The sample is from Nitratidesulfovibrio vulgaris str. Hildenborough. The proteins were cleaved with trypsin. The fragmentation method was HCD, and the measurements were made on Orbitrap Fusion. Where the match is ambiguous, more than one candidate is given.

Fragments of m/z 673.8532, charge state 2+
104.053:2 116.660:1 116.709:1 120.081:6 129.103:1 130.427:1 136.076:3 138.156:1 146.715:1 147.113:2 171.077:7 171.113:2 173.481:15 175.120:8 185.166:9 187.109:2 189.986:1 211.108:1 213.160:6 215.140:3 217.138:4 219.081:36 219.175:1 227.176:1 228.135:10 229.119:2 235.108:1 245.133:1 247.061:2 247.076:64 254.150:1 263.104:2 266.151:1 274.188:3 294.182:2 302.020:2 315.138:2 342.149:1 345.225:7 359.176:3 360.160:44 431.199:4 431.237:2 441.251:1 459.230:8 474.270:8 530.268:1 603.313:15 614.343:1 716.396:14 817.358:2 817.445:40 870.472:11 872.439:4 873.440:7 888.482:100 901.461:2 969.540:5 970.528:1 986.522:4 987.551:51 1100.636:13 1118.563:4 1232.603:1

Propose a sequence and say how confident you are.
DMLVATLEEAVR (99%)

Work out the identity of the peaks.
immonium M (104.053); int VA (171.113); y1 (175.120); int LV-CO (185.166); int LV (213.160); int TL (215.140); int ML-CO (217.138); a2 (219.081); int ML (245.133); b2 (247.076); y2 (274.188); b3-H2O (342.149); y3 (345.225); b3 (360.160); a4 (431.237); b4 (459.230); y4 (474.270); b5 (530.268); y5 (603.313); y6 (716.396); y7 (817.445); y8-H2O (870.472); b8 (873.440); y8 (888.482); y9-H2O (969.540); y9-NH3 (970.528); y9 (987.551); y10 (1100.636)